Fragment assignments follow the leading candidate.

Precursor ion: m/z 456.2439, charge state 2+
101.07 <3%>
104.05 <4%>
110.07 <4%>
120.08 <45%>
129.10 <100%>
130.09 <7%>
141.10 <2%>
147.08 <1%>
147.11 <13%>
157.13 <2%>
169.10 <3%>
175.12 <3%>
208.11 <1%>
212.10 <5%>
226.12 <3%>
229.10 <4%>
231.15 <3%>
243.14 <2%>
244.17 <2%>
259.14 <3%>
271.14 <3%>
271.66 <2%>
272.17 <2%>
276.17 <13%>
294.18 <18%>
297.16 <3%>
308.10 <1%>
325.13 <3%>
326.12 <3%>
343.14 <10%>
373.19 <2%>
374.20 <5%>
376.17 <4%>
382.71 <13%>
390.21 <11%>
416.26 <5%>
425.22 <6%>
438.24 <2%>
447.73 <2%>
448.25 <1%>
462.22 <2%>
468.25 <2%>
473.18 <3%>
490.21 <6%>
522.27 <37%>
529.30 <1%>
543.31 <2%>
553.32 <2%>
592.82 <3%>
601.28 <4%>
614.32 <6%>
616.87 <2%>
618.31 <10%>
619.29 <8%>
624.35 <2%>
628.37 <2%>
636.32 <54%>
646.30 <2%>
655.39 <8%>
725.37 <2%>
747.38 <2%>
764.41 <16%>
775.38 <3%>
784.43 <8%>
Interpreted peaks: 147.11: y1+ | 294.18: y2+ | 425.22: y3+ | 522.27: y4+ | 636.32: y5+ | 764.41: y6+ | 382.71: y6++ | 276.17: b2+ | 390.21: b3+ | 618.31: b5+ | 129.10: y1-H2O+ | 130.09: y1-NH3+ | 619.29: y5-NH3+ | 374.20: y6-NH3++ | 259.14: b2-NH3+ | 373.19: b3-NH3+ | 601.28: b5-NH3+ | 447.73: prec-NH3++ | 212.10: NP internal | 229.10: PM internal | 243.14: KN internal | 343.14: NPM internal | 376.17: PMF internal | 490.21: NPMF internal | 104.05: imm. M | 120.08: imm. F
Proposed sequence: FKNPMFK
Assignment confidence: confident
Runners-up: nothing close
Molecular formula: C44H66N10O9S | Calculated monoisotopic mass: 910.4735 Da | Mass error: -0.3 ppm | Cleavages seen: 6 of 6 | Species: Akkermansia muciniphila | Measured neutral mass: 910.473 Da | Residues whose order the peaks leave open: none

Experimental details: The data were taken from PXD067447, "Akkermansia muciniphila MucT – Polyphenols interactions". The sample was sourced from Akkermansia muciniphila ATCC BAA-835. Conditions of this sample: strain: MucT (ATCC BAA-835); material: cells; medium: basal medium; treatment: vehicle control; time: 12 h. Digest: trypsin. Tandem mass spectra were obtained on Orbitrap Exploris 480 by means of HCD fragmentation.